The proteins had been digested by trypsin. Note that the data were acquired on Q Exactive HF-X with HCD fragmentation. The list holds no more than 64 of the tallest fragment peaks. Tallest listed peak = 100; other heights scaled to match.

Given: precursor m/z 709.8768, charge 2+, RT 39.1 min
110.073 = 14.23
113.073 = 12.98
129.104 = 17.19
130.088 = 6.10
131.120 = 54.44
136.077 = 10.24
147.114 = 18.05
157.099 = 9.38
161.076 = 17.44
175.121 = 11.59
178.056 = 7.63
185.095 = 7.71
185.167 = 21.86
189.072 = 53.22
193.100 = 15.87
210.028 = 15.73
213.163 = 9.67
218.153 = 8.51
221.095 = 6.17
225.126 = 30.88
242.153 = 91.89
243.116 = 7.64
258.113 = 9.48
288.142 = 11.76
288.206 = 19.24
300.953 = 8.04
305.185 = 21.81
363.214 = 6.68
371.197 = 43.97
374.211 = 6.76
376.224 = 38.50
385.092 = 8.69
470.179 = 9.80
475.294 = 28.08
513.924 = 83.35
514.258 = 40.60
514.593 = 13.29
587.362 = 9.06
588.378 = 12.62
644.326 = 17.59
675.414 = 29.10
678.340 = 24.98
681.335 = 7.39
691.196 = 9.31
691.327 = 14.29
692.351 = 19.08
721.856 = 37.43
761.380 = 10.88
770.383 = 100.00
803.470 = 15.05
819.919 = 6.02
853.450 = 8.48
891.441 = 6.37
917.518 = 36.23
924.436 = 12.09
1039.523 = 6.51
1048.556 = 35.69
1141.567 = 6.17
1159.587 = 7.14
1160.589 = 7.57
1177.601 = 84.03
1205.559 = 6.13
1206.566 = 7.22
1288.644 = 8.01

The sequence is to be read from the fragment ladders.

The precursor has m/z 709.8768 and charge 2+, which gives a neutral mass of 1417.739 Da.

The y series goes from the C-terminus, and its starting value is water plus a proton (19.018):
y1 147.114: +128.096 = K
y2 218.153: +71.039 = A
y3 305.185: +87.032 = S
y4 376.224: +71.039 = A
y5 475.294: +99.070 = V
y6 588.378: +113.084 = L/I
y7 675.414: +87.036 = S
y8 803.470: +128.056 = Q
y9 917.518: +114.048 = N
y10 1048.556: +131.038 = M
y11 1177.601: +129.045 = E
Between the last y ion and the whole peptide (MH+): 241.15 = a mass that would fit L/I + Q

Starting from a proton (1.007), the b series reads from the N-terminus:
b2 242.153: +241.146 = a mass that would fit L/I + Q
b3 371.197: +129.044 = E

Putting the steps together: [241.146 Da]EMNQSLVASAK. This is not a full sequence. Leu and Ile weigh the same, so both are written L.

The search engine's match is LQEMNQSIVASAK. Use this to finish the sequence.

The gap of 241.146 is LQ, calculated 241.143.
Peptide mass: 1417.724 Da (calculated).

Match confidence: high
Annotated peaks: y1 at 147.114 | y2 at 218.153 | y3 at 305.185 | y4 at 376.224 | y5 at 475.294 | y6 at 588.378 | y7 at 675.414 | y8 at 803.470 | y9 at 917.518 | y10 at 1048.556 | y11 at 1177.601 | b2 at 242.153 | b3 at 371.197 | y1-H2O at 129.104 | y1-NH3 at 130.088 | y11-H2O at 1159.587 | y12-NH3 at 1288.644 | y12-H2O(2+) at 644.326 | b2-NH3 at 225.126 | y11-H2O+i at 1160.589